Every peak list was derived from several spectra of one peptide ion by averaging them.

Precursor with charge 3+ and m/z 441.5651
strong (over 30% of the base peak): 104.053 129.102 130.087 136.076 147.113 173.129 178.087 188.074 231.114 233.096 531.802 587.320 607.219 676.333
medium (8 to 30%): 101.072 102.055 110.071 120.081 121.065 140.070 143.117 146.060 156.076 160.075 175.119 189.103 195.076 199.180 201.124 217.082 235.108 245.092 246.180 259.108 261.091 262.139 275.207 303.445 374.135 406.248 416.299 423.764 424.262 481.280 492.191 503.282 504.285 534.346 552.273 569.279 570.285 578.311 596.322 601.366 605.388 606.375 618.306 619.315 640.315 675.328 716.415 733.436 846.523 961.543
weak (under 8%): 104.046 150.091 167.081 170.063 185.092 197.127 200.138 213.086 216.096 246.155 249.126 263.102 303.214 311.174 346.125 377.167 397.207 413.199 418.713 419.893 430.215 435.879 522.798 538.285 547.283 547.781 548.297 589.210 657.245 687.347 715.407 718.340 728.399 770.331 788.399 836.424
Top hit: METDLQAKMKK 0.99
Modifications: none; Elemental formula: C55H99N15O18S2; Calculated mass: 1321.6734 Da; Explained intensity: 38%; Backbone bonds with an ion: 10 of 10; Source protein: Chaperone protein Skp (skp, P0AEU7); Residues whose order the peaks leave open: none
Marked peaks:
  101.072 Imm-Q
  102.055 Imm-E
  104.053 Imm-M
  129.102 y1-H2O
  130.087 y1-NH3
  147.113 y1
  233.096 a2
  261.091 b2
  275.207 y2
  346.125 internal ETD
  406.248 y3
  423.764 y7 2+
  481.280 y8 2+
  522.798 y9-H2O 2+
  531.802 y9 2+
  534.346 y4
  587.320 y10-H2O 2+
  596.322 y10 2+
  605.388 y5
  716.415 y6-NH3
  733.436 y6
  846.523 y7
  961.543 y8

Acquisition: This sample is of Escherichia coli origin. Fragmentation used: HCD.